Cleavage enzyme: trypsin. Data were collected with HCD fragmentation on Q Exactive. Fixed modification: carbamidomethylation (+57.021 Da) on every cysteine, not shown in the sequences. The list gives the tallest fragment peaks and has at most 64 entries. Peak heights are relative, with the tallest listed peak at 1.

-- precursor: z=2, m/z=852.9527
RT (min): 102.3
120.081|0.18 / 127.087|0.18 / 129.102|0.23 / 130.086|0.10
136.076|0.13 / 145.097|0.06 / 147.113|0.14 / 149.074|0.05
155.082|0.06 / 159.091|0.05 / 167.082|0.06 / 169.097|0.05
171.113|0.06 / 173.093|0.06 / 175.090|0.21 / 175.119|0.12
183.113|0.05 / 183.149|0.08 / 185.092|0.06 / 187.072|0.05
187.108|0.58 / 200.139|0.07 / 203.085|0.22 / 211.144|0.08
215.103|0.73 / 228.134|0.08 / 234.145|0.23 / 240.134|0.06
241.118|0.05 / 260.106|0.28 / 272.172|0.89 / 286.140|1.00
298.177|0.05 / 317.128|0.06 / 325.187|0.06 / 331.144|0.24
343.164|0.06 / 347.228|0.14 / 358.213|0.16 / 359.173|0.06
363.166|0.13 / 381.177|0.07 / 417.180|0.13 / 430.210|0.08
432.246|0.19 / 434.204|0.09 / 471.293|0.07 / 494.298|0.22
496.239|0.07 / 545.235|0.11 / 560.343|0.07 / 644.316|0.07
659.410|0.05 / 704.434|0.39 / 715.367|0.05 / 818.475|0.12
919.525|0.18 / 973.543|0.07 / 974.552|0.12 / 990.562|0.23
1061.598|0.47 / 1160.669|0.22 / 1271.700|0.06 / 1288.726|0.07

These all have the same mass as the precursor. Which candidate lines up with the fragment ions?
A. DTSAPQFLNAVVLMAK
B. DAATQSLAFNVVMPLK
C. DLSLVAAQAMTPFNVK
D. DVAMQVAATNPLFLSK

(D)
Matches among the b and y ions: 1 for A, 2 for B, 1 for C and 15 for D.

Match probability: 0.99
Fragment annotation:
147.113 → y1
234.145 → y2
347.228 → y3
494.298 → y4
704.434 → y6
818.475 → y7
919.525 → y8
990.562 → y9
1061.598 → y10
1160.669 → y11
1288.726 → y12
215.103 → b2
286.140 → b3
417.180 → b4
545.235 → b5
129.102 → y1-H2O
130.086 → y1-NH3
973.543 → y9-NH3
1271.700 → y12-NH3
187.108 → a2
145.097 → int AT-CO
155.082 → int AT-H2O
171.113 → int VA
173.093 → int AT
175.090 → int AM-CO
183.149 → int PL-CO
200.139 → int QV-CO
203.085 → int AM
211.144 → int PL
228.134 → int QV
260.106 → int MQ
325.187 → int NPL
331.144 → int AMQ
358.213 → int PLF
359.173 → int MQV
430.210 → int VAMQ
471.293 → int PLFL
120.081 → imm. F